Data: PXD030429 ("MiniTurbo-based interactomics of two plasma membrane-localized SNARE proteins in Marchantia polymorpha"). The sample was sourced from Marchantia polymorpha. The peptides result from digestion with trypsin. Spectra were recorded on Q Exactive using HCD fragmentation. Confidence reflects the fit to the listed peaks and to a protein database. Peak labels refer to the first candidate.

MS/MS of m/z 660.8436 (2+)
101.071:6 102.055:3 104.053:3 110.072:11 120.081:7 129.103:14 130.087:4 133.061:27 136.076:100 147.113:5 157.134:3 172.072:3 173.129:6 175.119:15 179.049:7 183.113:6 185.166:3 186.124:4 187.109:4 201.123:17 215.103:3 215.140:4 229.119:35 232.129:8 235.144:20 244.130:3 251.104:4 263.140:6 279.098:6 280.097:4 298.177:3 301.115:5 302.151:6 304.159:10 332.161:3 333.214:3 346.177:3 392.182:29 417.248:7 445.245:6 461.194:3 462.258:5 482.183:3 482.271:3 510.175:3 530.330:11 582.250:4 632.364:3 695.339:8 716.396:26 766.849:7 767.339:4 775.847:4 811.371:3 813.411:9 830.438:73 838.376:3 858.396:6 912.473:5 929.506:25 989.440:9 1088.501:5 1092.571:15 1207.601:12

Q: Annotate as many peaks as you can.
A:
175.119 y1 +R
304.159 y2 +E
417.248 y3 +I
530.330 y4 +I
716.396 y6 +GE
830.438 y7 +N
929.506 y8 +V
1092.571 y9 +Y
1207.601 y10 +D
229.119 b2 +ID
392.182 b3 +Y
813.411 y7-NH3
912.473 y8-NH3
201.123 a2
172.072 int(NG)
235.144 int(YV-CO)
251.104 int(DY-CO)
263.140 int(YV)
279.098 int(DY)
301.115 int(NGE)
102.055 E immonium
136.076 Y immonium

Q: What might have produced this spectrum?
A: IDYVNGEIIER - 0.99

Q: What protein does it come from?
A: Fe2OG dioxygenase domain-containing protein (Mp_5g06530, A0AAF6BFL5), residues 315 to 325.

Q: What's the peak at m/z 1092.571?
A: mz=1092.571; ion=y9; description=the last 9 residues (YVNGEIIER), charge 1+